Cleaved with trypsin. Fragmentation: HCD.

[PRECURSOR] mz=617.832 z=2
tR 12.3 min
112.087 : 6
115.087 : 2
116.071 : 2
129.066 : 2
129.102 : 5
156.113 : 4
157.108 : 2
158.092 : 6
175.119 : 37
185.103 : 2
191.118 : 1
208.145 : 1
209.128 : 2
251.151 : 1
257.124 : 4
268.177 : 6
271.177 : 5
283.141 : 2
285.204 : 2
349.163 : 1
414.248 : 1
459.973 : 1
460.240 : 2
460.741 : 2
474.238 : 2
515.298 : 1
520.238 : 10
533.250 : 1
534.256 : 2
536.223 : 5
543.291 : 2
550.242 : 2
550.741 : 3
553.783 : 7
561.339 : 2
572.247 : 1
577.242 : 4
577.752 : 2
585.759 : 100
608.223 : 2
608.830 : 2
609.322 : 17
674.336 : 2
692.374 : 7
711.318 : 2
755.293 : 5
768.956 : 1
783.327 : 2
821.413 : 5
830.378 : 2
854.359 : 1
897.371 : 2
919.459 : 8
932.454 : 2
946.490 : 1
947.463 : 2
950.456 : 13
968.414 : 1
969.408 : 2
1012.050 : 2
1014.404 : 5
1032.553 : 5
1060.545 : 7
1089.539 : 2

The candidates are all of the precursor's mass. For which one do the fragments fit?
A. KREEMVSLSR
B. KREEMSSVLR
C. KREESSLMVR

Answer: B (KREEMSSVLR). Compare the matched b and y ions: 11 for A, 13 for B and 9 for C.

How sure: confident
Identified fragments: 175.119 = y1; 609.322 = precursor-NH3²⁺; 950.456 = y8; 553.783 = y9²⁺; 1060.545 = b9; 692.374 = y6; 158.092 = y1-NH3; 112.087 = immonium R-NH3; 268.177 = b2-NH3; 271.177 = y2-NH3; 1032.553 = a9; 821.413 = y7; 285.204 = b2; 932.454 = y8-H2O; 608.830 = precursor-H2O²⁺; 561.339 = y5; 830.378 = b7-H2O; 947.463 = b8; 157.108 = y1-H2O; 543.291 = b4; 474.238 = b8²⁺; 1089.539 = y9-NH3; 674.336 = b5; 414.248 = b3; 515.298 = a4